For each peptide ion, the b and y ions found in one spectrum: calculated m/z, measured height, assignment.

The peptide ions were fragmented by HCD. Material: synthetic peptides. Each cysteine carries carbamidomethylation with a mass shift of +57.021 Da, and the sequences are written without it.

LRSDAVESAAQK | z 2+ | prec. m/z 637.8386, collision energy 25
147.1128, 63 "y1"; 270.1924, 11 "b2"; 275.1714, 45 "y2"; 346.2085, 31 "y3"; 357.2245, 3 "b3"; 417.2456, 12 "y4"; 429.7194, 9 "b8²⁺"; 465.2380, 23 "b9²⁺";
472.2514, 52 "b4"; 500.7565, 32 "b10²⁺"; 504.2776, 49 "y5"; 543.2885, 8 "b5"; 564.7858, 15 "b11²⁺"; 642.3569, 32 "b6"; 732.3887, 6 "y7"; 771.3995, 62 "b7";
803.4258, 40 "y8"; 858.4316, 22 "b8"; 918.4527, 5 "y9"; 929.4687, 48 "b9"; 1000.5058, 100 "b10"; 1005.4847, 20 "y10"; 1128.5643, 80 "b11"

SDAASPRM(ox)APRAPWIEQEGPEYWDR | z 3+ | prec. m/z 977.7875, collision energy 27
175.1190, 100 "y1"; 639.2885, 40 "y4"; 876.9279, 20 "b16²⁺"; 922.4053, 60 "y7"; 1005.4785, 40 "b18²⁺"; 1179.5065, 20 "y9"; 1379.1217, 40 "b24²⁺"

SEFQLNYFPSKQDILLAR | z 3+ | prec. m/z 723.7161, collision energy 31
175.1190, 10 "y1"; 217.0819, 93 "b2"; 246.1561, 7 "y2"; 359.2401, 10 "y3"; 364.1503, 17 "b3"; 472.3242, 21 "y4"; 478.7980, 12 "y8²⁺"; 492.2089, 12 "b4";
522.3140, 8 "y9²⁺"; 570.8404, 88 "y10²⁺"; 585.4083, 22 "y5"; 605.2930, 6 "b5"; 644.3746, 50 "y11²⁺"; 700.4352, 22 "y6"; 725.9062, 18 "y12²⁺"; 782.9277, 61 "y13²⁺";
828.4938, 31 "y7"; 839.4698, 85 "y14²⁺"; 882.3992, 2 "b7"; 903.4991, 28 "y15²⁺"; 956.5887, 7 "y8"; 977.0333, 35 "y16²⁺"; 1043.6207, 13 "y9"; 1140.6736, 100 "y10";
1287.7419, 18 "y11"; 1450.8053, 5 "y12"

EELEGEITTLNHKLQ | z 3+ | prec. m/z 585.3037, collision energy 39
147.0764, 78 "y1"; 259.0925, 100 "b2"; 260.1605, 33 "y2"; 263.1608, 4 "y4²⁺"; 320.1823, 8 "y5²⁺"; 372.1765, 7 "b3"; 376.7243, 10 "y6²⁺"; 388.2554, 72 "y3";
427.2481, 21 "y7²⁺"; 477.7720, 43 "y8²⁺"; 525.3143, 61 "y4"; 534.3140, 21 "y9²⁺"; 598.8353, 4 "y10²⁺"; 627.3461, 14 "y11²⁺"; 639.3573, 49 "y5"; 687.2832, 1 "b6";
691.8674, 4 "y12²⁺"; 752.4413, 28 "y6"; 853.4890, 42 "y7"; 954.5367, 54 "y8"; 1067.6207, 10 "y9"; 1253.6848, 7 "y11"

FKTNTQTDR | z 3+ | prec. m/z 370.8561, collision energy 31
175.1190, 63 "y1"; 196.1004, 2 "y3²⁺"; 276.1707, 16 "b2"; 290.1459, 27 "y2"; 296.6581, 9 "b5²⁺"; 377.2183, 5 "b3"; 391.1936, 100 "y3"; 482.2463, 5 "y8²⁺";
491.2613, 8 "b4"; 519.2521, 24 "y4"; 592.3090, 4 "b5"; 620.2998, 4 "y5"; 734.3428, 4 "y6"; 835.3904, 5 "y7"

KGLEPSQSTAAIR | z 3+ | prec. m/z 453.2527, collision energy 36
175.1190, 54 "y1"; 186.1237, 2 "b2"; 288.2030, 18 "y2"; 299.2078, 14 "b3"; 306.6712, 4 "b6²⁺"; 359.2401, 63 "y3"; 428.2504, 98 "b4"; 430.2773, 96 "y4";
525.3031, 8 "b5"; 531.3250, 50 "y5"; 612.3351, 25 "b6"; 618.3569, 100 "y6"; 740.3937, 11 "b7"; 746.4155, 11 "y7"; 827.4258, 4 "b8"; 833.4476, 5 "y8"

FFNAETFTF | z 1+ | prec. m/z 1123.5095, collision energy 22
267.1339, 9 "y2"; 295.1441, 6 "b2"; 409.1870, 24 "b3"; 480.2242, 29 "b4"; 515.2500, 10 "y4"; 609.2667, 71 "b5"; 644.2926, 19 "y5"; 710.3144, 100 "b6";
715.3297, 10 "y6"; 829.3727, 34 "y7"; 857.3828, 97 "b7"; 958.4305, 90 "b8"

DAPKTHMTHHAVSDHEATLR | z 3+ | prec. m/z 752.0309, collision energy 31
175.1190, 27 "y1"; 187.0713, 10 "b2"; 284.1241, 3 "b3"; 363.6983, 17 "y6²⁺"; 389.2507, 7 "y3"; 412.2191, 3 "b4"; 460.2878, 27 "y4"; 464.7278, 13 "y8²⁺";
510.2400, 10 "b9²⁺"; 513.2667, 13 "b5"; 514.2620, 13 "y9²⁺"; 549.7805, 23 "y10²⁺"; 578.7695, 57 "b10²⁺"; 589.3304, 17 "y5"; 614.2880, 70 "b11²⁺"; 618.3100, 100 "y11²⁺";
650.3256, 17 "b6"; 663.8222, 27 "b12²⁺"; 686.8395, 23 "y12²⁺"; 707.3383, 10 "b13²⁺"; 726.3893, 80 "y6"; 737.3633, 43 "y13²⁺"; 764.8517, 30 "b14²⁺"; 781.3661, 7 "b7";
802.8835, 27 "y14²⁺"; 833.3812, 13 "b15²⁺"; 841.4163, 17 "y7"; 871.4130, 83 "y15²⁺"; 882.4138, 10 "b8"; 897.9025, 10 "b16²⁺"; 921.9368, 87 "y16²⁺"; 928.4483, 83 "y8";
985.9843, 30 "y17²⁺"; 1019.4727, 30 "b9"; 1027.5167, 77 "y9"; 1034.5107, 33 "y18²⁺"; 1098.5538, 73 "y10"; 1156.5316, 3 "b10"; 1235.6127, 20 "y11"

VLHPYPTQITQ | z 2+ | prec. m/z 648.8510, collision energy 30
147.0764, 66 "y1"; 248.1241, 100 "y2"; 350.2187, 28 "b3"; 354.1974, 1 "b6²⁺"; 361.2082, 4 "y3"; 404.7213, 3 "b7²⁺"; 447.2714, 1 "b4"; 468.7505, 8 "b8²⁺";
525.2925, 3 "b9²⁺"; 575.8164, 9 "b10²⁺"; 610.3348, 19 "b5"; 687.3672, 2 "y6"; 707.3875, 1 "b6"; 808.4352, 5 "b7"; 936.4938, 41 "b8"; 1049.5779, 31 "b9";
1150.6255, 11 "b10"

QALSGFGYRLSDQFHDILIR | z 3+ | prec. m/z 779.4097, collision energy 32
175.1190, 21 "y1"; 200.1030, 46 "b2"; 288.2030, 4 "y2"; 313.1870, 29 "b3"; 383.7321, 22 "y6²⁺"; 400.2191, 2 "b4"; 401.2871, 6 "y3"; 457.2664, 6 "y7²⁺";
514.3712, 41 "y4"; 521.2957, 5 "y8²⁺"; 622.3251, 1 "y10²⁺"; 629.3981, 27 "y5"; 756.9177, 4 "y12²⁺"; 766.4570, 25 "y6"; 838.4493, 5 "y13²⁺"; 866.9601, 29 "y14²⁺";
911.9290, 1 "b16²⁺"; 913.5254, 7 "y7"; 940.4943, 16 "y15²⁺"; 969.0051, 51 "y16²⁺"; 1012.5211, 100 "y17²⁺"; 1041.5840, 18 "y8"; 1069.0631, 74 "y18²⁺"; 1104.5817, 18 "y19²⁺";
1156.6110, 1 "y9"; 1295.6378, 3 "b12"; 1356.7271, 1 "y11"

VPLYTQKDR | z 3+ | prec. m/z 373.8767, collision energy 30
175.1190, 35 "y1"; 197.1284, 4 "b2"; 209.6241, 2 "y3²⁺"; 290.1459, 17 "y2"; 324.1772, 17 "y5²⁺"; 405.7089, 45 "y6²⁺"; 418.2408, 28 "y3"; 462.2509, 42 "y7²⁺";
510.7773, 32 "y8²⁺"; 546.2994, 25 "y4"; 647.3471, 81 "y5"; 810.4105, 100 "y6"; 923.4945, 31 "y7"

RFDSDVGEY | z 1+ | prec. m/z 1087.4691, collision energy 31
304.1768, 9 "b2"; 419.2037, 66 "b3"; 506.2358, 8 "b4"; 621.2627, 100 "b5"; 720.3311, 7 "b6"; 777.3526, 5 "b7"; 906.3952, 20 "b8"